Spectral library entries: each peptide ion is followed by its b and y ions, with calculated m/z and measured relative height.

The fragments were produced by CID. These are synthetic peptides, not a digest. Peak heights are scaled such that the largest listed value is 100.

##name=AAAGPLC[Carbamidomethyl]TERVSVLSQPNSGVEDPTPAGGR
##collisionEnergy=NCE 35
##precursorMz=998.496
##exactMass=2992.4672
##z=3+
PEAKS
(677.323,100) = y14 2+|(1353.639,93) = y14|(820.925,69) = b16 2+|
(655.352,60) = y7|(1170.068,57) = b23 2+|(770.379,37) = y8|
(899.422,34) = y9|(656.838,32) = b13 2+|(969.989,28) = b19 2+|
(1112.555,28) = b22 2+|(1640.842,27) = b16|(841.411,26) = y17 2+|
(457.252,22) = y5|(1313.648,20) = y25 2+|(1055.512,18) = y11|
(1257.106,18) = y24 2+|(1269.119,18) = b25 2+|(1425.752,18) = b14|
(713.380,17) = b14 2+|(741.353,16) = y15 2+|(1312.668,16) = b13|
(1426.204,16) = y28 2+|(1142.544,15) = y12|(926.473,13) = b18 2+|
(934.461,13) = y19 2+|(1126.567,13) = b11|(756.896,11) = b15 2+|
(1213.599,11) = b12|(784.869,10) = y16 2+|(1048.034,10) = b21 2+|
(1512.784,9) = b15|(983.995,8) = y20 2+|(871.398,7) = b9|
(1027.499,7) = b10|(1177.091,7) = y23 2+|(1256.587,7) = y13|
(1362.174,7) = y26 2+|(1390.685,7) = y27 2+|(1568.730,7) = y16|
(607.303,6) = b12 2+|(742.355,5) = b8|(558.299,4) = y6|
(641.308,4) = b7|(869.451,4) = b17 2+|(890.945,4) = y18 2+|
(528.259,3) = y11 2+|(571.775,3) = y12 2+|(1062.046,3) = y21 2+|
(1410.185,3) = b29 2+|(1481.698,3) = y15|(289.162,2) = y3|
(368.193,2) = b5|(481.277,2) = b6|(1218.595,2) = b24 2+|
(1317.645,2) = b26 2+|(360.199,1) = y4|(514.253,1) = b10 2+|
(563.787,1) = b11 2+

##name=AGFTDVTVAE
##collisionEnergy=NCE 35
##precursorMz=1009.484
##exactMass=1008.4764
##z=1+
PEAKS
(791.393,100) = b8|(862.430,76) = b9|(692.325,34) = b7|
(591.277,27) = b6|(492.209,12) = b5|(734.357,5) = y7|
(518.282,2) = y5|(633.309,2) = y6|(881.425,2) = y8|
(938.447,2) = y9

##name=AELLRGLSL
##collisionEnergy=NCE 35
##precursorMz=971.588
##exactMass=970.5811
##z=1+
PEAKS
(771.509,100) = y7|(840.494,35) = b8|(583.356,26) = b5|
(658.425,11) = y6|(753.462,11) = b7|(640.378,10) = b6|
(314.171,6) = b3|(545.341,5) = y5|(332.218,2) = y3|
(389.239,1) = y4|(427.255,1) = b4